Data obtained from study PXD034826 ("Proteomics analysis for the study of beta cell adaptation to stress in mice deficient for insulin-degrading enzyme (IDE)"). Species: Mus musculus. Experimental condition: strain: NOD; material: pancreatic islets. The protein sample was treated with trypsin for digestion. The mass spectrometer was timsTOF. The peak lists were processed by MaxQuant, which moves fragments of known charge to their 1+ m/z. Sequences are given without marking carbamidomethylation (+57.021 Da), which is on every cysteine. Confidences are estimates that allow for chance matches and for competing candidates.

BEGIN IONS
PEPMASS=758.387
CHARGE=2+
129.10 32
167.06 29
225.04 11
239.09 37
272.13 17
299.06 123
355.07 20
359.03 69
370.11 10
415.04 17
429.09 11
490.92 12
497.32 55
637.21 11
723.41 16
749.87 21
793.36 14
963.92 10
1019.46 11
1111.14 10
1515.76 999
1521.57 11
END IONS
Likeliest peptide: RDTHPGEPEKPPR [fairly confident]
Modifications: none
Formula: C64H102N22O21
Calculated monoisotopic mass: 1514.7590 Da
Matched intensity: 73%
Bond coverage: 3 of 12
Protein: Myelin expression factor 2 (Myef2, Q8C854)
Residues: 25-37
Organism: Mus musculus
Observed mass: 1514.759 Da
Peak assignments: 272.13 is b2, 497.32 is y4, 723.41 is y6, 749.87 is prec-NH3++, 793.36 is b7, 1019.46 is b9, 1515.76 is prec